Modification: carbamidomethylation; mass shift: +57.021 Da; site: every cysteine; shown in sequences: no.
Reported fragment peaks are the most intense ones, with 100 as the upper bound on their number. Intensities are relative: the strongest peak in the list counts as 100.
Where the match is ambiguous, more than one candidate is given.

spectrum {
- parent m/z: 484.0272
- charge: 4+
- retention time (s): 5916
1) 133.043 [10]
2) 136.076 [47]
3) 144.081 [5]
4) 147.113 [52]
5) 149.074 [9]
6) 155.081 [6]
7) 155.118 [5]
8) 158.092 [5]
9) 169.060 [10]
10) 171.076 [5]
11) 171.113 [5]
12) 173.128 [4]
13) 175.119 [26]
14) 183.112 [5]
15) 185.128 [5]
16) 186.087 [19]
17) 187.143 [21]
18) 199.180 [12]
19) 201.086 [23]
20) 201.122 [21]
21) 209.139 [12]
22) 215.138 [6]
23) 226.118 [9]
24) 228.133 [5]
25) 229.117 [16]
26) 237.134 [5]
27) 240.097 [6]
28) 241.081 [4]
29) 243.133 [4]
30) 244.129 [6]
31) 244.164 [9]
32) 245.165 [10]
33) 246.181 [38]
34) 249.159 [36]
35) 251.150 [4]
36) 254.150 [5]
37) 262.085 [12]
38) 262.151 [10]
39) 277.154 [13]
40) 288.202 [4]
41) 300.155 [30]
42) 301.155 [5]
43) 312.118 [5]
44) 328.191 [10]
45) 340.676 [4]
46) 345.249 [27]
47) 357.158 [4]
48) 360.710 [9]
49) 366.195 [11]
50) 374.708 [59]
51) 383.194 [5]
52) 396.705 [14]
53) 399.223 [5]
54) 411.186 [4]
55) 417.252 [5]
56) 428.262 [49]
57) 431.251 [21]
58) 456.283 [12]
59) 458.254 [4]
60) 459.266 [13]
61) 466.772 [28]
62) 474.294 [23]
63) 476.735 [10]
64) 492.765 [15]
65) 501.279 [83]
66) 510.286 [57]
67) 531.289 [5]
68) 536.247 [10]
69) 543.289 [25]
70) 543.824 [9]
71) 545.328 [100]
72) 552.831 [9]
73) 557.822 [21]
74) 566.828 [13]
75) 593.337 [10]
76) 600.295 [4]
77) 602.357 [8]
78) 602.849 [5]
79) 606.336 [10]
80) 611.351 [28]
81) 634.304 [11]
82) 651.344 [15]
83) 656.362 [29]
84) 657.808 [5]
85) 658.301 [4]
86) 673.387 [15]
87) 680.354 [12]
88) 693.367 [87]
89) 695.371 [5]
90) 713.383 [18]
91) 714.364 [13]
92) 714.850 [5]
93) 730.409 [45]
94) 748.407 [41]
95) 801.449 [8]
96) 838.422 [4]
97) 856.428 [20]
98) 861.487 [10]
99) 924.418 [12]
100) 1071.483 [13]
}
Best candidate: (+26)-KGNTALHIASLAGQAEVVK - moderate
Assigned peaks:
147.11 y1+
155.08 b3-NH3++
155.12 b1+
158.09 int GQ-CO
173.13 y3++
183.11 int SL-H2O
185.13 int AL
186.09 int GQ
201.09 int AE
201.12 int SL
229.12 int EV
246.18 y2+
251.15 int LH
300.16 int AEV
328.19 y6-H2O++
345.25 y3+
366.20 b7-NH3++
374.71 b7++
399.22 int AEVV
431.25 b8++
456.28 y4-H2O+
458.25 b9-NH3++
466.77 b9++
474.29 y4+
492.77 y10-NH3++
501.28 y10++
510.29 b10++
545.33 y5+
557.82 b11-H2O++
566.83 b11++
611.35 b6+
656.36 y6-NH3+
673.39 y6+
713.38 y7-NH3+
730.41 y7+
748.41 b7+
801.45 y8+
861.49 b8+

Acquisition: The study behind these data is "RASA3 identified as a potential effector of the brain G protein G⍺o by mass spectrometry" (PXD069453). Source species: Mus musculus. Sample conditions: material: whole brain lysate immunoprecipitate; treatment: anti-Gαo IP, GDP; dose: 100 µM nucleotide; extract: gel plug in-gel tryptic digest. Protein cleavage by trypsin. The peptides were measured on Q Exactive Plus.